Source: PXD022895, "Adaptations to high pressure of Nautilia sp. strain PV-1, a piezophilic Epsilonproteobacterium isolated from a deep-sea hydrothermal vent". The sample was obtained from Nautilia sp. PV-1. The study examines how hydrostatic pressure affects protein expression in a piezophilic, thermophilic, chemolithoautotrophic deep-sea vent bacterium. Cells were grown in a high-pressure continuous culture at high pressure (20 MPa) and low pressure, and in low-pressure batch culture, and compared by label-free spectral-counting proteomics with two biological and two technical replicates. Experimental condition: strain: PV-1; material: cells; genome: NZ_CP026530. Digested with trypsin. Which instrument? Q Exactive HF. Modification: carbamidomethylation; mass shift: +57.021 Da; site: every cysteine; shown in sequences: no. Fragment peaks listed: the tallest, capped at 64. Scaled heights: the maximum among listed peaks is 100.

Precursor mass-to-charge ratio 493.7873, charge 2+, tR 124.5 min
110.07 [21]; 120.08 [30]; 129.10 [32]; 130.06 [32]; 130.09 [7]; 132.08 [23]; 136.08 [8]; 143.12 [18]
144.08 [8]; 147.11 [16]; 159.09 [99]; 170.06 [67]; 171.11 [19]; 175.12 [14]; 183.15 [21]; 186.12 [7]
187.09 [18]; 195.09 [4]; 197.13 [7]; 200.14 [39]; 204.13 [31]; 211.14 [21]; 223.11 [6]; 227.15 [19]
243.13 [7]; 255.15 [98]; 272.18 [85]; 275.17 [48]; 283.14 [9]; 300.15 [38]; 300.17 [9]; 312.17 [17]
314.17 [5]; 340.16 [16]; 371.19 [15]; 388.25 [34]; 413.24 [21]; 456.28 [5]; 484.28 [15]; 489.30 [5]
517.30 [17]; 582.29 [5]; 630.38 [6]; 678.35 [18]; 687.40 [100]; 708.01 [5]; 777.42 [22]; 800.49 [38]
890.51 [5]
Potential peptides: {"WLGIELAGK": "99%"}
Modifications: none | Chemical formula: C47H75N11O12 | Monoisotopic mass: 985.5597 Da | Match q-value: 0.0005 | Protein match: D-3-phosphoglycerate dehydrogenase (serA, B9L9K8) | Position in protein: 134-142
Peak assignments:
- 129.10: y1-H2O
- 130.09: y1-NH3
- 143.12: internal-LG-CO
- 147.11: y1
- 159.09: W immonium
- 171.11: internal-LG
- 186.12: y2-H2O
- 204.13: y2
- 243.13: internal-IE
- 272.18: a2
- 275.17: y3
- 300.15: internal-GIE
- 300.17: b2
- 314.17: internal-ELA
- 371.19: internal-ELAG
- 388.25: y4
- 413.24: internal-LGIE
- 517.30: y5
- 630.38: y6
- 687.40: y7
- 800.49: y8